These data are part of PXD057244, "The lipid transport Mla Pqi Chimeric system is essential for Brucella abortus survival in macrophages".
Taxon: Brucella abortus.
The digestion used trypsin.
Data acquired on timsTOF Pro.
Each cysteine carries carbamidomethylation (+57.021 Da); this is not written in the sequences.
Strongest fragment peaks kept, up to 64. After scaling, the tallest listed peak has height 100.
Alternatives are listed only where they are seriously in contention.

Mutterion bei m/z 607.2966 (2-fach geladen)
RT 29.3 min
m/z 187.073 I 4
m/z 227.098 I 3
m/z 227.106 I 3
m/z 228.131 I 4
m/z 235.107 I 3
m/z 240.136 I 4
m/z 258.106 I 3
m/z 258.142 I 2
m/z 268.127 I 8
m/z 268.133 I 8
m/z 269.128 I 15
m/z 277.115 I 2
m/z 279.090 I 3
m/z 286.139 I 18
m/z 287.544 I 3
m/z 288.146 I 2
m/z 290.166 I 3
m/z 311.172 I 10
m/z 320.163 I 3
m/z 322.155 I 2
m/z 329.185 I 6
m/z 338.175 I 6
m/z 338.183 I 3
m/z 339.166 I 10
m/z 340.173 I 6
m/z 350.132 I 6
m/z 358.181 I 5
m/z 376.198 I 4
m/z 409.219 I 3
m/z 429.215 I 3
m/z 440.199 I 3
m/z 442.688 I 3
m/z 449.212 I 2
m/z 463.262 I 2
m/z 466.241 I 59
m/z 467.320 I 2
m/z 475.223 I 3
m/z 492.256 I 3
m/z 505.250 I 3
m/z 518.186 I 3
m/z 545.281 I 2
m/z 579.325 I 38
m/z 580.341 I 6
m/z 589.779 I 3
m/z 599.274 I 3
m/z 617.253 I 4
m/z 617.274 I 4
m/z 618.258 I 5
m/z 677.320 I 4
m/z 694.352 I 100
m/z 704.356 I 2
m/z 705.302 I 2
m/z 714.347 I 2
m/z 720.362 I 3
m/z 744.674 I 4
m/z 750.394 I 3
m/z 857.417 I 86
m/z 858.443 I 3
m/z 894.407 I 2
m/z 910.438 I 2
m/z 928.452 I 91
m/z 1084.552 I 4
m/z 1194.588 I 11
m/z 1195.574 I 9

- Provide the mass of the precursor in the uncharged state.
  The calculation (m/z − 1.00728) × 2 returns 1212.579 Da.

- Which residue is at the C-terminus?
  Residue: arginine (R).

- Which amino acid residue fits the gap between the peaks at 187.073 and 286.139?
  The spacing of 99.066 matches valine (V), whose residue mass is 99.068.

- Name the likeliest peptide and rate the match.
  EGVAYDIGAYR (confidence 0.99)

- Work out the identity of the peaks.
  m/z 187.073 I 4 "b2"
m/z 227.098 I 3 "none"
m/z 227.106 I 3 "none"
m/z 228.131 I 4 "none"
m/z 235.107 I 3 "internal-AY"
m/z 240.136 I 4 "none"
m/z 258.106 I 3 "none"
m/z 258.142 I 2 "a3"
m/z 268.127 I 8 "b3-H2O"
m/z 268.133 I 8 "none"
m/z 269.128 I 15 "none"
m/z 277.115 I 2 "none"
m/z 279.090 I 3 "none"
m/z 286.139 I 18 "b3"
m/z 287.544 I 3 "none"
m/z 288.146 I 2 "none"
m/z 290.166 I 3 "y5 2+"
m/z 311.172 I 10 "none"
m/z 320.163 I 3 "none"
m/z 322.155 I 2 "none"
m/z 329.185 I 6 "none"
m/z 338.175 I 6 "none"
m/z 338.183 I 3 "y2"
m/z 339.166 I 10 "b4-H2O"
m/z 340.173 I 6 "none"
m/z 350.132 I 6 "none"
m/z 358.181 I 5 "none"
m/z 376.198 I 4 "none"
m/z 409.219 I 3 "y3"
m/z 429.215 I 3 "y7 2+"
m/z 440.199 I 3 "none"
m/z 442.688 I 3 "none"
m/z 449.212 I 2 "y4-NH3"
m/z 463.262 I 2 "none"
m/z 466.241 I 59 "y4"
m/z 467.320 I 2 "none"
m/z 475.223 I 3 "none"
m/z 492.256 I 3 "none"
m/z 505.250 I 3 "none"
m/z 518.186 I 3 "none"
m/z 545.281 I 2 "none"
m/z 579.325 I 38 "y5"
m/z 580.341 I 6 "none"
m/z 589.779 I 3 "none"
m/z 599.274 I 3 "none"
m/z 617.253 I 4 "b6-H2O"
m/z 617.274 I 4 "none"
m/z 618.258 I 5 "none"
m/z 677.320 I 4 "y6-NH3"
m/z 694.352 I 100 "y6"
m/z 704.356 I 2 "none"
m/z 705.302 I 2 "none"
m/z 714.347 I 2 "none"
m/z 720.362 I 3 "none"
m/z 744.674 I 4 "none"
m/z 750.394 I 3 "none"
m/z 857.417 I 86 "y7"
m/z 858.443 I 3 "none"
m/z 894.407 I 2 "none"
m/z 910.438 I 2 "y8-H2O"
m/z 928.452 I 91 "y8"
m/z 1084.552 I 4 "y10"
m/z 1194.588 I 11 "none"
m/z 1195.574 I 9 "none"